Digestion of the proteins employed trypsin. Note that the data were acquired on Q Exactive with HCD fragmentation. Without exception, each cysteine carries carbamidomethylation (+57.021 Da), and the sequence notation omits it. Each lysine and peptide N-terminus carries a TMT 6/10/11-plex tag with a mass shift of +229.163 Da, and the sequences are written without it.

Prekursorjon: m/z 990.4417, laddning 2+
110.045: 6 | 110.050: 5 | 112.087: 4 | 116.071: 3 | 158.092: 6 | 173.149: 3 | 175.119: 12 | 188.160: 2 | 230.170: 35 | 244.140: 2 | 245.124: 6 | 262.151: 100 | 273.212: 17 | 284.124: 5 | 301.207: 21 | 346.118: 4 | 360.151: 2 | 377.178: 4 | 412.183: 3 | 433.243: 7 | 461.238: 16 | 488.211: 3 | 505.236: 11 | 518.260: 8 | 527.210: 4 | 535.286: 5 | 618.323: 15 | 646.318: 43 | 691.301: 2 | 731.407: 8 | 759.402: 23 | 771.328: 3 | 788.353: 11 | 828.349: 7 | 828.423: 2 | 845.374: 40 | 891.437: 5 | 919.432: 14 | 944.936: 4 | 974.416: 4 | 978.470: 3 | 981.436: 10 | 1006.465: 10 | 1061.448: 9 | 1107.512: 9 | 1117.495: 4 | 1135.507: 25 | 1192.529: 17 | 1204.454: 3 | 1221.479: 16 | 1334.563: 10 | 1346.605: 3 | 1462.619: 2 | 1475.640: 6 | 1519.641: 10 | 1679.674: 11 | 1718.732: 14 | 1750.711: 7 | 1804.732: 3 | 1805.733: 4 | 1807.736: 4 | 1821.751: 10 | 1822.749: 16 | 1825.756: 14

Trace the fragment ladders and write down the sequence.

Since the precursor at m/z 990.4417 has charge 2+, its neutral mass is 1978.869 Da.

y ladder, read from the C-terminal end, beginning with water plus a proton (19.018):
y1 175.119: +156.101 = R
y2 262.151: +87.032 = S
y3 377.178: +115.027 = D
y4 505.236: +128.058 = Q
y 691.301: +186.065 = a gap (could be W, or A + D, or E + G, in either order)
y 788.353: +97.052 = P
y 845.374: +57.021 = G
y 974.416: +129.042 = E
y 1061.448: +87.032 = S
y 1221.479: +160.031 = C(+57.02)
y 1334.563: +113.084 = L/I
y 1462.619: +128.056 = Q
y 1519.641: +57.022 = G
y 1679.674: +160.033 = C(+57.02)
Final y -> MH+: 300.20 = A with the terminal +229.16

b ladder, read from the N-terminal end, beginning with a proton (1.007):
b1 301.207: +300.200 = A with the terminal +229.16
b2 461.238: +160.031 = C(+57.02)
b3 518.260: +57.022 = G
b4 646.318: +128.058 = Q
b5 759.402: +113.084 = L/I
b6 919.432: +160.030 = C(+57.02)
b7 1006.465: +87.033 = S
b8 1135.507: +129.042 = E
b9 1192.529: +57.022 = G
b11 1346.605: +154.076 = a gap (could be G + P, in either order)
b12 1475.640: +129.035 = E
b14 1718.732: +243.092 = a gap (could be D + Q, or E + N, or G + W, in either order)
Interval from the last b ion to the full peptide (MH+ less H2O): 243.13 = a gap (could be R + S, in either order)

The complement of y 691.301 lies 57.02 from b 1346.605: G

With a calculated mass of 1978.868 Da, ACGQICSEGPGEQDSR is the matched peptide. These steps cannot tell L from I.

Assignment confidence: near certain, 99%
Assigned peaks: 175.119 y1+, 262.151 y2+, 377.178 y3+, 505.236 y4+, 691.301 y6+, 788.353 y7+, 845.374 y8+, 974.416 y9+, 1061.448 y10+, 1221.479 y11+, 1334.563 y12+, 1462.619 y13+, 1519.641 y14+, 1679.674 y15+, 301.207 b1+, 461.238 b2+, 518.260 b3+, 646.318 b4+, 759.402 b5+, 919.432 b6+, 1006.465 b7+, 1135.507 b8+, 1192.529 b9+, 1346.605 b11+, 1475.640 b12+, 1718.732 b14+, 158.092 y1-NH3+, 244.140 y2-H2O+, 245.124 y2-NH3+, 360.151 y3-NH3+, 488.211 y4-NH3+, 771.328 y7-NH3+, 828.349 y8-NH3+, 1204.454 y11-NH3+, 1117.495 b8-H2O+, 273.212 a1+, 433.243 a2+, 618.323 a4+, 731.407 a5+, 891.437 a6+, 978.470 a7+, 1107.512 a8+, 981.436 precursor-H2O++, 284.124 internal EGP, 346.118 internal CGQ, 412.183 internal PGEQ, 527.210 internal PGEQD, 112.087 Imm-R-NH3, 230.170 cleaved tag